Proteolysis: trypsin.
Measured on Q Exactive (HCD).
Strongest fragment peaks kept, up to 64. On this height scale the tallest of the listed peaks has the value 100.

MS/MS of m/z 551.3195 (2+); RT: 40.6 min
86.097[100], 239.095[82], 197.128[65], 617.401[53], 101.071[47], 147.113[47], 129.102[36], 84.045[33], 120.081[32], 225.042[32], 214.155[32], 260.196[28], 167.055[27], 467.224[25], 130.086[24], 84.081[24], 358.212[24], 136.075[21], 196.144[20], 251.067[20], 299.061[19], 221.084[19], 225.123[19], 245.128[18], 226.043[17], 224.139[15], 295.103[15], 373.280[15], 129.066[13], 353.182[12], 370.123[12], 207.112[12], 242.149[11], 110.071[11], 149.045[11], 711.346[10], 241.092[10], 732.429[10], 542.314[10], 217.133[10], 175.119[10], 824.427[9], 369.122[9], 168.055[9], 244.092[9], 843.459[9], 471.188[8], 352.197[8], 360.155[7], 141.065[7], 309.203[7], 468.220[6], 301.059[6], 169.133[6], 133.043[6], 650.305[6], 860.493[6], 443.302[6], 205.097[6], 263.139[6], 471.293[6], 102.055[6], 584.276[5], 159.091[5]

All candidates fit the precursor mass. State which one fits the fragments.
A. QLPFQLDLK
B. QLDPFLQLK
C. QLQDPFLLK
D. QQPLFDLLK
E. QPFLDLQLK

C = QLQDPFLLK. Matched b and y ions: 4 for A, 4 for B, 8 for C, 3 for D and 2 for E.

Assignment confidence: 99%
Matched peaks:
- 86.097: Imm-L/I
- 617.401: y5
- 101.071: a1
- 147.113: y1
- 129.102: y1-18
- 84.045: Imm-Q-17
- 120.081: Imm-F
- 214.155: a2
- 260.196: y2
- 467.224: b4-18
- 130.086: y1-17
- 84.081: Imm-K-17
- 358.212: int(PFL)
- 225.123: b2-17
- 245.128: int(PF)
- 224.139: b2-18
- 373.280: y3
- 353.182: b3-17
- 242.149: b2
- 711.346: b6-18
- 732.429: y6
- 542.314: prec-18^2+
- 217.133: int(PF-28)
- 824.427: b7-18
- 244.092: int(QD)
- 843.459: y7-17
- 352.197: b3-18
- 360.155: int(DPF)
- 309.203: y5^2+
- 860.493: y7
- 471.293: int(PFLL)